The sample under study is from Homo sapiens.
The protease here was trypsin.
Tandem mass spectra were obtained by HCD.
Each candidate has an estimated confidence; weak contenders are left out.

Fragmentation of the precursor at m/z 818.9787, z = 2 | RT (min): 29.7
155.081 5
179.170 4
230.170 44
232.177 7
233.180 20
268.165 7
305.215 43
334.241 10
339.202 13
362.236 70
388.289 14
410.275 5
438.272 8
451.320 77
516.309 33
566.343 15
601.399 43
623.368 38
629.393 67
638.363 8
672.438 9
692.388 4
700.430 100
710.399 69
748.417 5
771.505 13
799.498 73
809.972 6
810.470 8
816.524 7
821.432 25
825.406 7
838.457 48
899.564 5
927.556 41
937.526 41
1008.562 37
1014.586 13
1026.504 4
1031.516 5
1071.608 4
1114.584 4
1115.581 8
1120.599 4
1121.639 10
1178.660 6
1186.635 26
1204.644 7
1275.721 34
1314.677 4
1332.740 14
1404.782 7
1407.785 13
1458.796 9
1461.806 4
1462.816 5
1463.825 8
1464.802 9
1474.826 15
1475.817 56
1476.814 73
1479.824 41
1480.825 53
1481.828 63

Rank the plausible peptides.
{"[+304.2071]-GPGLAVQSGDK[+304.2071]": "high"}

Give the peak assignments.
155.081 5 int. PG
179.170 4 ?
230.170 44 ?
232.177 7 ?
233.180 20 ?
268.165 7 int. PGL
305.215 43 tag ion
334.241 10 a1
339.202 13 int. PGLA
362.236 70 b1
388.289 14 ?
410.275 5 ?
438.272 8 int. PGLAV
451.320 77 y1
516.309 33 b3
566.343 15 y2
601.399 43 a4
623.368 38 y3
629.393 67 b4
638.363 8 y10 2+
672.438 9 a5
692.388 4 y4-H2O
700.430 100 b5
710.399 69 y4
748.417 5 ?
771.505 13 a6
799.498 73 b6
809.972 6 prec-H2O 2+
810.470 8 prec-NH3 2+
816.524 7 ?
821.432 25 y5-NH3
825.406 7 ?
838.457 48 y5
899.564 5 a7
927.556 41 b7
937.526 41 y6
1008.562 37 y7
1014.586 13 b8
1026.504 4 ?
1031.516 5 ?
1071.608 4 b9
1114.584 4 ?
1115.581 8 ?
1120.599 4 ?
1121.639 10 y8
1178.660 6 y9
1186.635 26 b10
1204.644 7 ?
1275.721 34 y10
1314.677 4 ?
1332.740 14 ?
1404.782 7 ?
1407.785 13 ?
1458.796 9 ?
1461.806 4 ?
1462.816 5 ?
1463.825 8 ?
1464.802 9 ?
1474.826 15 ?
1475.817 56 ?
1476.814 73 ?
1479.824 41 ?
1480.825 53 ?
1481.828 63 ?

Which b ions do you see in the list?
b1, b3, b4, b5, b6, b7, b8, b9 and b10.

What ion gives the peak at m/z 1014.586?
m/z 1014.586 is due to b8, that is, the first 8 residues (GPGLAVQS), charge 1+.